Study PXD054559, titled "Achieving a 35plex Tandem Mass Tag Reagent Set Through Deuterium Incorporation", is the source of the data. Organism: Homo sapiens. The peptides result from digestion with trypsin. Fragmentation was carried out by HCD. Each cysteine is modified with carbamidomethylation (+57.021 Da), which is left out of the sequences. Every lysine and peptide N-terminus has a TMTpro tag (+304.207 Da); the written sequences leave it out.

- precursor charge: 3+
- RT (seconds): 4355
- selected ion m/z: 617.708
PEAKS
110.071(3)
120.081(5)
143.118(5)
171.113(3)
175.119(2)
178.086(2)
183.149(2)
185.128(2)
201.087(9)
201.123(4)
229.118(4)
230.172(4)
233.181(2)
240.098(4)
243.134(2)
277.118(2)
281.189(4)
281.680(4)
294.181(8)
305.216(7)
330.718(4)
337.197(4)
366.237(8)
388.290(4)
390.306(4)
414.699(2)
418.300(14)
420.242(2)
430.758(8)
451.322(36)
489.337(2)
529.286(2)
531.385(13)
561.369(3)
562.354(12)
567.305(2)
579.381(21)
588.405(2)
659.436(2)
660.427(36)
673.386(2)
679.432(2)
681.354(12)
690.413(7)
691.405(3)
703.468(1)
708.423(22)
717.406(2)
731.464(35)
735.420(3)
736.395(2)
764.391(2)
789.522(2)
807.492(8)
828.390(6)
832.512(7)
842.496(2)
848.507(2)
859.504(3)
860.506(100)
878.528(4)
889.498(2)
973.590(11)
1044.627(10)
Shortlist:
1. ILEAELAVEQK: 99%
Mods: only the fixed ones | Elemental formula: C71[13C]14H145N15[15N]4O25 | From protein: Retinoic acid receptor RXR-beta (RXRB, P28702) | Location: 304-314 | Taxon: Homo sapiens | Precursor neutral mass: 1850.102 Da | Order taken from the database: none
Explained peaks: 451.32 -> y1 | 579.38 -> y2 | 708.42 -> y3 | 807.49 -> y4 | 878.53 -> y5 | 418.30 -> b1 | 531.39 -> b2 | 660.43 -> b3 | 731.46 -> b4 | 860.51 -> b5 | 973.59 -> b6 | 1044.63 -> b7 | 561.37 -> y2-H2O | 562.35 -> y2-NH3 | 281.68 -> y2-NH3²⁺ | 690.41 -> y3-H2O | 842.50 -> b5-H2O | 390.31 -> a1 | 703.47 -> a4 | 832.51 -> a5 | 143.12 -> int AV-CO | 171.11 -> int AV | 185.13 -> int LA | 201.09 -> int EA | 201.12 -> int VE-CO | 229.12 -> int VE | 243.13 -> int LE | 305.22 -> tag ion